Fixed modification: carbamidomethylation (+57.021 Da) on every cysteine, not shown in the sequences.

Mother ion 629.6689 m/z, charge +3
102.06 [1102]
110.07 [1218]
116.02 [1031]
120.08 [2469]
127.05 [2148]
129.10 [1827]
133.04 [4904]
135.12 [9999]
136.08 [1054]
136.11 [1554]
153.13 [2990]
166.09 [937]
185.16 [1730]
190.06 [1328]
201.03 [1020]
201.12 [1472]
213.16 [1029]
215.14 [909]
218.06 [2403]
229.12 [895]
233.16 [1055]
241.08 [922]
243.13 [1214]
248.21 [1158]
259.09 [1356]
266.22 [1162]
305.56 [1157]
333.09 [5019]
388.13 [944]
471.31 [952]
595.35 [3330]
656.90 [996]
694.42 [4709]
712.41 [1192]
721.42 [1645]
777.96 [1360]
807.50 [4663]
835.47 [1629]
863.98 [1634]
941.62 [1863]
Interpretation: CGDLEEELK[Label:13C(6)]IVTNNLK[Label:13C(6)]
Posterior probability: 99%
Elemental formula: C67[13C]12H135N21O29S
Intensity explained: 83%
Bond coverage: 11 of 15
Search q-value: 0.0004
Protein's organism: Mus musculus
Observed mass: 1885.985 Da
Order taken from the database: E6-L8, T12-N14
Marked peaks: y1 at 153.13, y2 at 266.22, y5 at 595.35, y6 at 694.42, y7 at 807.50, y8 at 941.62, y8^2 at 471.31, y11^2 at 656.90, y12^2 at 721.42, y13^2 at 777.96, y14^2 at 835.47, y15^2 at 863.98, b2 at 218.06, b3 at 333.09, y1-18 at 135.12, y1-17 at 136.11, y2-18 at 248.21, y12-18^2 at 712.41, a1 at 133.04, a2 at 190.06, int(IV-28) at 185.16, int(VT) at 201.12, int(IV) at 213.16, int(LE-28) at 215.14, int(DL) at 229.12, int(EE-18) at 241.08, int(LE) at 243.13, int(EE) at 259.09, int(EEE) at 388.13, immonium E at 102.06

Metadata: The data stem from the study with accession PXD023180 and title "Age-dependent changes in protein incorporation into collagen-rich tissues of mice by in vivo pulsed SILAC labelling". The sample was prepared from Mus musculus. Sample conditions: treatment: pulsed SILAC heavy lysine diet. Proteins were proteolysed with trypsin. Frag. method: HCD.